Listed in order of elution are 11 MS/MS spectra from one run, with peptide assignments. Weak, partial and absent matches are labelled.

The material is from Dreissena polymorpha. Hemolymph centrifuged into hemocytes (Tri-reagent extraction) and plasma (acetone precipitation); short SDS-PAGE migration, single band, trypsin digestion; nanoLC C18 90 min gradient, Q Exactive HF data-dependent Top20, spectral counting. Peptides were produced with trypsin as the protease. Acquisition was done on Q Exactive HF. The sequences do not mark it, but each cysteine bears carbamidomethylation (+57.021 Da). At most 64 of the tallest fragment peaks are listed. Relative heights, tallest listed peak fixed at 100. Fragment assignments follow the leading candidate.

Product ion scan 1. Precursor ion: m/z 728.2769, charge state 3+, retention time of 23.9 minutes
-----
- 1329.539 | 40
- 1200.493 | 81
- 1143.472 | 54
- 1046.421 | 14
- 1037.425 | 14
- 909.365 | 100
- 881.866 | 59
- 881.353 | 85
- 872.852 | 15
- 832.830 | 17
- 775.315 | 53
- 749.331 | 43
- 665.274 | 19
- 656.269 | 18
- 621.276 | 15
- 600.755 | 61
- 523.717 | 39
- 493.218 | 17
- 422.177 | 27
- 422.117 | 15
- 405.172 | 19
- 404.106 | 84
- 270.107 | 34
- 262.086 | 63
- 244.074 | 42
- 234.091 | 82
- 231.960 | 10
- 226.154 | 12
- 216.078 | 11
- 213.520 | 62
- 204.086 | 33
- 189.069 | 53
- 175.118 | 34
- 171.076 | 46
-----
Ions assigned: {"y1": 175.118, "a2": 234.091, "b2-H2O": 244.074, "b2": 262.086, "internal-PDG": 270.107, "b3-H2O": 404.106, "b3": 422.117, "y3": 422.177, "y4": 493.218, "y8 2+": 523.717, "y10 2+": 600.755, "y5": 621.276, "y11-H2O 2+": 656.269, "y11 2+": 665.274, "y6": 749.331, "y13 2+": 775.315, "y14 2+": 832.830, "y15-NH3 2+": 872.852, "y15 2+": 881.353, "y7": 909.365, "y8": 1046.421, "y9": 1143.472, "y10": 1200.493, "y11": 1329.539}
Proposed peptides:
#1 CTCPDGYEGPHCQQASCR (confidence 99%)
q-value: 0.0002
Observed mass: 2181.809 Da

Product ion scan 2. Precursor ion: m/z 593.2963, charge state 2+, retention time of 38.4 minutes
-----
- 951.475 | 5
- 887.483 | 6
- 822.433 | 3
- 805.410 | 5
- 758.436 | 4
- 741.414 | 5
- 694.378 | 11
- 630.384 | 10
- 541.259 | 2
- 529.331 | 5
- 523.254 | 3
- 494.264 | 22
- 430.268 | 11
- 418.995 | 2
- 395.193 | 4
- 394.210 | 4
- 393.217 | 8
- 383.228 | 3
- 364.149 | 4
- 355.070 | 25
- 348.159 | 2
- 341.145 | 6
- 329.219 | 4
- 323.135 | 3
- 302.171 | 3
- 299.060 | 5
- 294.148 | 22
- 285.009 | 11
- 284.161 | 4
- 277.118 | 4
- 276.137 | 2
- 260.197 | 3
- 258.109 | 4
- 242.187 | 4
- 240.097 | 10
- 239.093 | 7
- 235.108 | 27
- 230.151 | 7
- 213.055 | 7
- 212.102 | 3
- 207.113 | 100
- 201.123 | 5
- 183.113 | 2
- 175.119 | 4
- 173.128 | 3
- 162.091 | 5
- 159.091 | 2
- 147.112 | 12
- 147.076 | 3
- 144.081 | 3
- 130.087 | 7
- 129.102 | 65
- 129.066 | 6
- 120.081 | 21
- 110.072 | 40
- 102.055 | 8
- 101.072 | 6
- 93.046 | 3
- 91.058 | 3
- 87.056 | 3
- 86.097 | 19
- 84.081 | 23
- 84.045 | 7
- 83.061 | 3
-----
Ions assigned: {"imm. E-H2O": 84.045, "imm. K-NH3": 84.081, "imm. Q": 101.072, "imm. E": 102.055, "imm. F": 120.081, "y1-H2O": 129.102, "y1-NH3": 130.087, "y1": 147.112, "internal-TV-CO": 173.128, "internal-TV-H2O": 183.113, "internal-TV": 201.123, "a2": 207.113, "y2-CH4SO": 230.151, "b2": 235.108, "internal-EQ-H2O": 240.097, "internal-EQ": 258.109, "y2-H2O": 276.137, "y2-NH3": 277.118, "internal-TVT-H2O": 284.161, "y2": 294.148, "internal-TVT": 302.171, "y3-CH4SO": 329.219, "internal-TVM(+15.99)": 348.159, "b3": 364.149, "y3": 393.217, "y4-CH4SO": 430.268, "y4": 494.264, "y5-CH4SO": 529.331, "y9-NH3 2+": 541.259, "y6-CH4SO": 630.384, "y6": 694.378, "y7-CH4SO": 758.436, "y7-NH3": 805.410, "y7": 822.433, "y8-CH4SO": 887.483, "y8": 951.475}
Proposed peptides:
#1 SFEQTVTVM(+15.99)K (confidence 99%)
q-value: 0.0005
Observed mass: 1184.578 Da

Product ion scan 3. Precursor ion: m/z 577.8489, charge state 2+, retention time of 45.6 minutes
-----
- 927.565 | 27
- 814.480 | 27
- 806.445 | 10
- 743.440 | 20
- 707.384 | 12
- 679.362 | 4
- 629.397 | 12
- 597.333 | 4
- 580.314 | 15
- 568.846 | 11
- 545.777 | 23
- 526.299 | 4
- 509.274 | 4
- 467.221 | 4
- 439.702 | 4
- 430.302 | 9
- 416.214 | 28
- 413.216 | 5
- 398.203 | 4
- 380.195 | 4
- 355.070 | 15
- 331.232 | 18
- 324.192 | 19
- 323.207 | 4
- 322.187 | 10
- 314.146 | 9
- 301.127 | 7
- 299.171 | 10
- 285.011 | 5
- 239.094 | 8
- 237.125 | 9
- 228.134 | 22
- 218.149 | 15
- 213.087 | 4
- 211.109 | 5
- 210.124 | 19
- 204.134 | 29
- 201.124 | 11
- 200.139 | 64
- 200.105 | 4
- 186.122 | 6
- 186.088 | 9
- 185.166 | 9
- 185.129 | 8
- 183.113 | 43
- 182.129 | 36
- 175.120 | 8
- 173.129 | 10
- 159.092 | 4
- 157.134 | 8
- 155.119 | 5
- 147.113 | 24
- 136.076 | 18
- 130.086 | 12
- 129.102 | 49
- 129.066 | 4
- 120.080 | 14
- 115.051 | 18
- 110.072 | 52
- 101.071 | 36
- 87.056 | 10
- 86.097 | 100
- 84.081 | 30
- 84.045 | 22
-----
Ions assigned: {"imm. Q-NH3": 84.045, "imm. K-NH3": 84.081, "imm. L/I": 86.097, "imm. N": 87.056, "a1": 101.071, "y1-H2O": 129.102, "y1-NH3": 130.086, "y1": 147.113, "internal-LA-CO": 157.134, "internal-LA": 185.129, "internal-AN": 186.088, "a2": 200.139, "y2-NH3": 201.124, "b2-H2O": 210.124, "b2-NH3": 211.109, "y2": 218.149, "b2": 228.134, "internal-LAN": 299.171, "internal-NAQ": 314.146, "b3-H2O": 323.207, "b3-NH3": 324.192, "y3": 331.232, "internal-NAQV": 413.216, "y4": 430.302, "b5-NH3": 509.274, "b5": 526.299, "p-H2O 2+": 568.846, "b6-NH3": 580.314, "b6": 597.333, "y6": 629.397, "b7-H2O": 707.384, "y7": 743.440, "b8-H2O": 806.445, "y8": 814.480, "y9": 927.565}
Proposed peptides:
#1 QVLANAQVLAK (confidence 99%)
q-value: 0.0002
Observed mass: 1153.683 Da

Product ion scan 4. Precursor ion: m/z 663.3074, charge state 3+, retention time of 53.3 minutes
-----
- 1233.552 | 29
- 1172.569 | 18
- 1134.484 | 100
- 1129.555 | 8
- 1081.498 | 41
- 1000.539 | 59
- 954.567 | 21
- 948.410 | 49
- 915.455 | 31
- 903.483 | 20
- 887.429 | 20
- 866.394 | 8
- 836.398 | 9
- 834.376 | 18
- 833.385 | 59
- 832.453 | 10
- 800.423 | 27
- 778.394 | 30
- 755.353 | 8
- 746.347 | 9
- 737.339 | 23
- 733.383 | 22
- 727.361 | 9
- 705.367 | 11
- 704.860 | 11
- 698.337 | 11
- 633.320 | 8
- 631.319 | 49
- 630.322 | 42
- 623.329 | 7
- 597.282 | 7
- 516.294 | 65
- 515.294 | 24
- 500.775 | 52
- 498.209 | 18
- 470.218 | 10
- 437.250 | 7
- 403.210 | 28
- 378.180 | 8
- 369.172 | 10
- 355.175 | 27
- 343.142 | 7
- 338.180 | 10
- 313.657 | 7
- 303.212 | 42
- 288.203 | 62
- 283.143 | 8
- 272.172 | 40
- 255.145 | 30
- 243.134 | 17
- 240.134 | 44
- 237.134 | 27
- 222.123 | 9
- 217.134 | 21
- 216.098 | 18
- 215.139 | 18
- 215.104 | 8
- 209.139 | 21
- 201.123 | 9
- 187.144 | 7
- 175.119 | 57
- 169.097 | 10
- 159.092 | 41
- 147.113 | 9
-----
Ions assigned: {"imm. W": 159.092, "y1": 175.119, "internal-TV": 201.123, "internal-VH-CO": 209.139, "internal-VH": 237.134, "b2-H2O": 240.134, "y2-NH3": 255.145, "y2": 272.172, "internal-TVH": 338.180, "b6-H2O 2+": 369.172, "b6 2+": 378.180, "y3": 403.210, "internal-TVHV": 437.250, "internal-CTVH": 498.209, "y4": 516.294, "y5": 631.319, "b6-H2O": 737.339, "y6": 746.347, "b6": 755.353, "y7": 833.385, "b7-H2O": 836.398, "y8": 948.410, "y9": 1134.484, "y10": 1233.552}
Proposed peptides:
#1 EKCTVHVWDSDDIMPR (confidence 99%)
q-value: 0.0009
Observed mass: 1986.900 Da

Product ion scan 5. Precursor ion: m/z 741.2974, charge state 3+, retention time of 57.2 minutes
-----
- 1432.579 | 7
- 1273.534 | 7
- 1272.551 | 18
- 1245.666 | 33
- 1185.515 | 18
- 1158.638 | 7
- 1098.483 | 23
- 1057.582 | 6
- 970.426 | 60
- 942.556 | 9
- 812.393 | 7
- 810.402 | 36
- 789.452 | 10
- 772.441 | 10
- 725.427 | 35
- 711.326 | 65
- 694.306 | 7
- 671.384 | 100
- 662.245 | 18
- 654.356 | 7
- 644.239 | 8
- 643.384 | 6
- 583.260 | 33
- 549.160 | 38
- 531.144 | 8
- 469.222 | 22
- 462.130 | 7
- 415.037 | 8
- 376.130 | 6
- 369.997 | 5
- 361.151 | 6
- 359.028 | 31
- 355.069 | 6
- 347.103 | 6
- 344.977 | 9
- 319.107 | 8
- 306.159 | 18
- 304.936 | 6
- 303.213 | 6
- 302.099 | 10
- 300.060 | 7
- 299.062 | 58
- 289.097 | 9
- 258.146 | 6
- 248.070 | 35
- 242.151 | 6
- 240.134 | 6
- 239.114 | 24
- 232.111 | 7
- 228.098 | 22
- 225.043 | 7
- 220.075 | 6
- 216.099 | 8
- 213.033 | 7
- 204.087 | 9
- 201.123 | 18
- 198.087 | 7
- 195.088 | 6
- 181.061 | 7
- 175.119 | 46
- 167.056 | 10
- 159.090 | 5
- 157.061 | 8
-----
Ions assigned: {"y1": 175.119, "internal-SQ-H2O": 198.087, "internal-SQ": 216.099, "a2": 220.075, "internal-IQ": 242.151, "b2": 248.070, "internal-QC": 289.097, "internal-ADD": 302.099, "y2": 306.159, "b3": 319.107, "internal-CAD": 347.103, "internal-QCS": 376.130, "internal-CADD": 462.130, "y3": 469.222, "b5-H2O": 531.144, "b5": 549.160, "y4": 583.260, "b6-H2O": 644.239, "b6": 662.245, "y5-NH3": 694.306, "y5": 711.326, "y6": 810.402, "y7": 970.426, "y8": 1098.483, "y9": 1185.515, "y10": 1272.551, "y11": 1432.579}
Proposed peptides:
#1 SCADDIQCSSQCVQNYMR (confidence 99%)
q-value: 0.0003
Observed mass: 2220.870 Da

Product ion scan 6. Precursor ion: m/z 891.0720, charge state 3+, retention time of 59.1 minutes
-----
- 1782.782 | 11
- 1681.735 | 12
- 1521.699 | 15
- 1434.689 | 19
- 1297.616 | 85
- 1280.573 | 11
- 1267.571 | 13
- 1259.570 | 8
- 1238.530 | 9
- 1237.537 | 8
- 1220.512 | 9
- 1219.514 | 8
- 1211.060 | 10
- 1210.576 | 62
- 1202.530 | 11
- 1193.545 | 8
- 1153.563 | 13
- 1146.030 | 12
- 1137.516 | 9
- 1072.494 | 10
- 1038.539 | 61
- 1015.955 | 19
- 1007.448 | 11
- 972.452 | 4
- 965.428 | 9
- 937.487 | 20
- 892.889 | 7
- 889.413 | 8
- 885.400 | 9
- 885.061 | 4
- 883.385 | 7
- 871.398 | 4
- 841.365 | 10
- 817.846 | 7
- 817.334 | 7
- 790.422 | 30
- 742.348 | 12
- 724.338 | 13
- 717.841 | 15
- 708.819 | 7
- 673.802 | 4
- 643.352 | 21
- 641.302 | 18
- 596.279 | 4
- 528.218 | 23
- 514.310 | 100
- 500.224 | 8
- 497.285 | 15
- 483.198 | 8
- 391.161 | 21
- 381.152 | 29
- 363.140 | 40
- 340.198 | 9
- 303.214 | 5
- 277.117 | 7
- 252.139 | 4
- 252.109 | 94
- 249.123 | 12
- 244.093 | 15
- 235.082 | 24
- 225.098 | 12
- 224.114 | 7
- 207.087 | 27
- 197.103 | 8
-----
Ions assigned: {"internal-SH-CO": 197.103, "internal-SH-H2O": 207.087, "a2": 224.114, "internal-SH": 225.098, "b2-NH3": 235.082, "internal-NE": 244.093, "internal-TF": 249.123, "b2": 252.109, "internal-EF": 277.117, "y2": 303.214, "internal-PNK": 340.198, "b3-H2O": 363.140, "b3": 381.152, "internal-NEF": 391.161, "y4-NH3": 497.285, "a4": 500.224, "y4": 514.310, "b4": 528.218, "b5": 641.302, "y5": 643.352, "y12 2+": 717.841, "b6-H2O": 724.338, "b6": 742.348, "y6": 790.422, "b14 2+": 817.334, "y14 2+": 841.365, "b7-H2O": 871.398, "y15-NH3 2+": 883.385, "p-H2O 3+": 885.061, "p-NH3 3+": 885.400, "b7": 889.413, "y7": 937.487, "y16 2+": 965.428, "b8-H2O": 972.452, "y17-NH3 2+": 1007.448, "y17 2+": 1015.955, "y8": 1038.539, "y18 2+": 1072.494, "y19-NH3 2+": 1137.516, "y19 2+": 1146.030, "y9": 1153.563, "y10-NH3": 1193.545, "y10": 1210.576, "b10-H2O": 1219.514, "b10-NH3": 1220.512, "b10": 1237.537, "b10 isotope": 1238.530, "y21 2+": 1267.571, "y11": 1297.616, "y12": 1434.689, "y13": 1521.699, "y14": 1681.735, "y15": 1782.782}
Proposed peptides:
#1 HNEFLTFTCSHSGDTFFEPNKR (confidence 99%)
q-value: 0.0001
Observed mass: 2670.194 Da

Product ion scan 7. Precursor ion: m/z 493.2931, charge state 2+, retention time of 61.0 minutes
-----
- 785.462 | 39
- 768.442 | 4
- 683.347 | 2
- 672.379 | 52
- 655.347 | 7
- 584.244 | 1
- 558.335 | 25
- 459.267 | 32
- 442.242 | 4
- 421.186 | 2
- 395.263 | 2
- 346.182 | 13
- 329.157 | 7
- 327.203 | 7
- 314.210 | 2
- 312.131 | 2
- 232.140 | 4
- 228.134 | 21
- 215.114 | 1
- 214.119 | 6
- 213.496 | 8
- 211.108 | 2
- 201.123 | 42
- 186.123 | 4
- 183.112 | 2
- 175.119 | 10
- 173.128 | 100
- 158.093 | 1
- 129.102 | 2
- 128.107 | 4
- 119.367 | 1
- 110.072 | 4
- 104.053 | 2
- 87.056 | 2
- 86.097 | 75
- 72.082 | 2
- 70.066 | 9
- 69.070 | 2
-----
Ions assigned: {"imm. V": 72.082, "imm. L/I": 86.097, "imm. N": 87.056, "y1-NH3": 158.093, "a2": 173.128, "y1": 175.119, "b2-H2O": 183.112, "internal-NV-CO": 186.123, "b2": 201.123, "internal-NV": 214.119, "y2-NH3": 215.114, "internal-IN": 228.134, "y2": 232.140, "b3": 314.210, "internal-INV": 327.203, "y3-NH3": 329.157, "y3": 346.182, "y4-NH3": 442.242, "y4": 459.267, "y5": 558.335, "y6-NH3": 655.347, "y6": 672.379, "y7-NH3": 768.442, "y7": 785.462}
Proposed peptides:
#1 SIINVLNGR (confidence 99%)
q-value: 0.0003
Observed mass: 984.572 Da

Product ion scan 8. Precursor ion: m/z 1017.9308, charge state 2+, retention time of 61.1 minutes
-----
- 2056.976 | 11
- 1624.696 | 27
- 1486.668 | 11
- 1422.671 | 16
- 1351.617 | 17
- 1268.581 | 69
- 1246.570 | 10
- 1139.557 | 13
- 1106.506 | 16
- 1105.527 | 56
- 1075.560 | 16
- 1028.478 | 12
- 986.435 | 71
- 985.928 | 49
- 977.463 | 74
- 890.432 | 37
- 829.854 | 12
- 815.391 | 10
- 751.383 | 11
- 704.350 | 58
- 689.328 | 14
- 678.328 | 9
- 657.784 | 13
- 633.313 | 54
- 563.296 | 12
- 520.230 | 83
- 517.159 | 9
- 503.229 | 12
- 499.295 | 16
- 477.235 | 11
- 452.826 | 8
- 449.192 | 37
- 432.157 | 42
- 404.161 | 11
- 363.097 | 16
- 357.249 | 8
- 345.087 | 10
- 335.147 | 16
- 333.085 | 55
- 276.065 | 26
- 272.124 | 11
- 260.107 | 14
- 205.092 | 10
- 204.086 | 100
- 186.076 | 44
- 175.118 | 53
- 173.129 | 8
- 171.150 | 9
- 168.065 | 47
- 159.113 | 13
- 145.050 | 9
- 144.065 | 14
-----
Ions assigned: {"a2": 159.113, "y1": 175.118, "y2": 335.147, "internal-CSD-H2O": 345.087, "internal-CSD": 363.097, "y3": 449.192, "y4": 520.230, "y5": 633.313, "y6": 704.350, "y7": 890.432, "y8": 977.463, "p-CH4SO 2+": 985.928, "p-CH4SO 2+ isotope": 986.435, "y9": 1105.527, "y10": 1268.581, "y11-CH4SO": 1351.617, "y12": 1486.668}
Proposed peptides:
#1 SVCSDAM(+15.99)YQSWALANCR (confidence 99%)
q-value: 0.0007
Observed mass: 2033.847 Da
Apparently also in the isolation window: VCDGVPDCGDAADEMGCTPNIHDLM(+15.99)QR [z=3] - b2 260.107, b4 432.157, y4 563.296, y5 678.328, y9 1139.557

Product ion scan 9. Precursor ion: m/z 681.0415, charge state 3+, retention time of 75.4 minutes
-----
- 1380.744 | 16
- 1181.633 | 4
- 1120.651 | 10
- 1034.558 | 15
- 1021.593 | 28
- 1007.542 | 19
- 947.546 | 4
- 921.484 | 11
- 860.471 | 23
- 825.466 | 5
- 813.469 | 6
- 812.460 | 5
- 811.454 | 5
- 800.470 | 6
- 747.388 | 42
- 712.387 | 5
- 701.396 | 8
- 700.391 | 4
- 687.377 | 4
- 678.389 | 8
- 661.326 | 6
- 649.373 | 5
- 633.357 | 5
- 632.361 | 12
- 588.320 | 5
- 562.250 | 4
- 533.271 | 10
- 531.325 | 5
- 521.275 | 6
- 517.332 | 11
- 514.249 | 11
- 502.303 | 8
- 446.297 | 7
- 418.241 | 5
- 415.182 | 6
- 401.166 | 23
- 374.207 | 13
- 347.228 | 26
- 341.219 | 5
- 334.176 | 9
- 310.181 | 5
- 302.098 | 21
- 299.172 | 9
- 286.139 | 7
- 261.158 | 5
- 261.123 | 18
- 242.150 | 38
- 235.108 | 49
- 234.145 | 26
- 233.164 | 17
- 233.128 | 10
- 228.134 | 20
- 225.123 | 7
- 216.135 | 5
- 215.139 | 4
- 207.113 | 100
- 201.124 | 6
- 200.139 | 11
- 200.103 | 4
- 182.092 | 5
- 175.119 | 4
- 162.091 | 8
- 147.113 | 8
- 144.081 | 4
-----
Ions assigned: {"y1": 147.113, "internal-QA": 200.103, "internal-AK": 200.139, "internal-IS": 201.124, "a2": 207.113, "y4-NH3 2+": 215.139, "y2-H2O": 216.135, "internal-VQ": 228.134, "internal-PY-CO": 233.128, "internal-IF-CO": 233.164, "y2": 234.145, "b2": 235.108, "internal-PY": 261.123, "internal-IF": 261.158, "internal-DAV": 286.139, "internal-VQA": 299.172, "internal-DDA": 302.098, "b3": 334.176, "y3": 347.228, "internal-PYI": 374.207, "internal-DDAV": 401.166, "internal-IDDA": 415.182, "y4": 446.297, "internal-KPYI": 502.303, "y5": 517.332, "internal-PYIF": 521.275, "b5": 533.271, "y6": 632.361, "y7": 747.388, "y8": 860.471, "b8": 921.484, "y9": 1007.542, "b9": 1034.558, "b10": 1181.633, "y12": 1380.744}
Proposed peptides:
#1 SFVQAKPYIFIDDAVISK (confidence 99%)
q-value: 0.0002
Observed mass: 2040.103 Da

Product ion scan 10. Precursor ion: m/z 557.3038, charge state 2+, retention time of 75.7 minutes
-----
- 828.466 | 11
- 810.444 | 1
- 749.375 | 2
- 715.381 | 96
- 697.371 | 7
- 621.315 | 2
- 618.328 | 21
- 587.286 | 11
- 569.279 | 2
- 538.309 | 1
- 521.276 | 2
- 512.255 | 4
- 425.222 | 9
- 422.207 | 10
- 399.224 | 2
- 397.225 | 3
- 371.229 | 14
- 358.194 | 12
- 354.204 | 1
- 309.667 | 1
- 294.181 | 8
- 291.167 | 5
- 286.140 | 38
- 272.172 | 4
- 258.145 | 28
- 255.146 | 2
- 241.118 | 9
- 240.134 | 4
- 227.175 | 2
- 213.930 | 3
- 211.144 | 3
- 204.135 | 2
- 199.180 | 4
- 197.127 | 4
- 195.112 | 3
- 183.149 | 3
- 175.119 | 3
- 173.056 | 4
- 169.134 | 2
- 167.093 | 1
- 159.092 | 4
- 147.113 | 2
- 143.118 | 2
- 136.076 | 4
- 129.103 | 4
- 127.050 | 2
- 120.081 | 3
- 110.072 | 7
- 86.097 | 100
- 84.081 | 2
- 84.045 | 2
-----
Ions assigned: {"imm. K-NH3": 84.081, "imm. L/I": 86.097, "y1-H2O": 129.103, "y1": 147.113, "internal-PV-CO": 169.134, "b2": 173.056, "internal-LP-CO": 183.149, "internal-PP": 195.112, "internal-PV": 197.127, "internal-LL-CO": 199.180, "y2": 204.135, "internal-LP": 211.144, "internal-LL": 227.175, "a3": 258.145, "b3": 286.140, "y3": 291.167, "internal-PPV": 294.181, "y6 2+": 309.667, "y7 2+": 358.194, "a4": 371.229, "b4": 399.224, "y4": 422.207, "internal-PPVM": 425.222, "internal-PPVMS": 512.255, "y5": 521.276, "internal-PPVMSG": 569.279, "y6": 618.328, "y7-H2O": 697.371, "y7": 715.381, "y8": 828.466}
Proposed peptides:
#1 DGLLPPVMSGK (confidence 50%)
#2 DGILPPVMSGK (confidence 50%)
Mass alone cannot separate the I and L versions.
Observed mass: 1112.593 Da

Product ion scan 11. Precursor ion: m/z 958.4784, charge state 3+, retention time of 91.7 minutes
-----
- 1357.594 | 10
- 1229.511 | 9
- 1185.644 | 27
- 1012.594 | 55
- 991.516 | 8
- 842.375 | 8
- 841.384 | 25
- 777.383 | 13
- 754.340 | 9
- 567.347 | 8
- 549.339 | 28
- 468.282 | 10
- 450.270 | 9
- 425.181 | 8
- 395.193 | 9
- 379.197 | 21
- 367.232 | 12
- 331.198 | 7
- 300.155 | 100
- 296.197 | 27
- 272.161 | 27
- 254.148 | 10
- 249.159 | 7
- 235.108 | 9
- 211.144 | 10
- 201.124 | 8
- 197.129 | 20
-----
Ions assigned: {"internal-PV": 197.129, "internal-TV": 201.124, "internal-LP": 211.144, "a3": 272.161, "internal-PVV": 296.197, "b3": 300.155, "internal-PVVA": 367.232, "y3": 379.197, "internal-FNY": 425.181, "internal-PVVAT": 468.282, "internal-PVVATV": 567.347, "y6": 754.340, "y7-CH4SO": 777.383, "y7": 841.384, "y10": 1229.511, "y11": 1357.594}
Proposed peptides:
#1 GEILPVVATVFNYLQDCISM(+15.99)EVTMK (confidence 60%)
#2 GEILPVVATVFNYLQDCISMEVTM(+15.99)K (confidence 25%)
The fragments leave the site open.
Observed mass: 2872.413 Da